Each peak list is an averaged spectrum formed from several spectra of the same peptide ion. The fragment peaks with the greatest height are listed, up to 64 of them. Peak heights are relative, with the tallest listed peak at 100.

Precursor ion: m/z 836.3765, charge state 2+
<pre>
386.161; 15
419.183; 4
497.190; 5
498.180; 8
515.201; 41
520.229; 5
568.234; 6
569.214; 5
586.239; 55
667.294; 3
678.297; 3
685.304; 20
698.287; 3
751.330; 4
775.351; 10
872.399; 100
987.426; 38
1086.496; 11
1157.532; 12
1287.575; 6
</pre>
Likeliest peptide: [Acetyl]-SQQEAVDPPSATDER
Confidence: 99%
Molecular formula: C67H106N20O30
Calculated monoisotopic mass: 1670.7384 Da
Share of listed intensity explained: 96%
Order taken from the database: S1-Q3, S10-A11, D13-R15
What each peak is: 386.161 b3; 419.183 y3; 497.190 b4-H2O; 498.180 b4-NH3; 515.201 b4; 520.229 y4; 568.234 b5-H2O; 569.214 b5-NH3; 586.239 b5; 667.294 b6-H2O; 678.297 y6; 685.304 b6; 775.351 y7; 872.399 y8; 987.426 y9; 1086.496 y10; 1157.532 y11

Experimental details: Organism of origin: Zea mays. Fragmentation | CID.